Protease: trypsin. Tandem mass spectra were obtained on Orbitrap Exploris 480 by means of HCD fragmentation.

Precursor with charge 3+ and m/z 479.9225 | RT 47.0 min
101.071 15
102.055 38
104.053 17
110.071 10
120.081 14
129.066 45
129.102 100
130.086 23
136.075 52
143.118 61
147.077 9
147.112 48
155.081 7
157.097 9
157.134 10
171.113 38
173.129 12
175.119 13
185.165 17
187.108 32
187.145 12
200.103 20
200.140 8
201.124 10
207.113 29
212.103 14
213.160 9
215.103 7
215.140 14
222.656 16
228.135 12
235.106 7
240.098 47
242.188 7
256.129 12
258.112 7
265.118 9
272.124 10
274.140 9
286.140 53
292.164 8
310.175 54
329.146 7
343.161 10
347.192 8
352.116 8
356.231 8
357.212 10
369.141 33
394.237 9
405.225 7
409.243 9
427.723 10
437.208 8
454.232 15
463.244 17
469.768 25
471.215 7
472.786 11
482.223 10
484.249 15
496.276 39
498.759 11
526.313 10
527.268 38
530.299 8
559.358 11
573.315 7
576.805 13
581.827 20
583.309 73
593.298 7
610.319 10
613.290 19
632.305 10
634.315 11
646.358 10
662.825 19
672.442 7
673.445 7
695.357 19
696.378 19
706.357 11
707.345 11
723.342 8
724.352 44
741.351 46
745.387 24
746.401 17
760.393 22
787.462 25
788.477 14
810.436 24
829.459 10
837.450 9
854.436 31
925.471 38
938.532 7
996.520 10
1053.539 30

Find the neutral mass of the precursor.
1436.746 Da, which is the difference m/z − 1.00728 multiplied by 3.

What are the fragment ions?
  147.112 y_1+ +K
  310.175 y_2+ +Y
  409.243 y_3+ +V
  496.276 y_4+ +S
  583.309 y_5+ +S
  810.436 y_7+ +NI
  938.532 y_8+ +K
  469.768 y_8++
  526.313 y_9++ +I
  258.112 b_2+ +EQ
  129.102 y_1-H2O+
  130.086 y_1-NH3+
  292.164 y_2-H2O+
  147.077 y_2-NH3++
  581.827 y_10-H2O++
  240.098 b_2-H2O+
  369.141 b_3-H2O+
  482.223 b_4-H2O+
  610.319 b_5-H2O+
  837.450 b_7-H2O+
  925.471 b_8-NH3+
  102.055 a_1+
  256.129 int(SSV-H2O)
  274.140 int(SSV)
  356.231 int(IKN)
  101.071 immonium Q
  136.075 immonium Y

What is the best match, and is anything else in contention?
1. EQEIKNISSVYK - almost certain
Probably mixed in: LGDVGAAIQEHAEK (3+), giving b_2+ 171.113, b_3+ 286.140, y_3+ 347.192, y_4+ 484.249, y_5+ 613.290, y_6+ 741.351, y_7+ 854.436, y_10+ 1053.539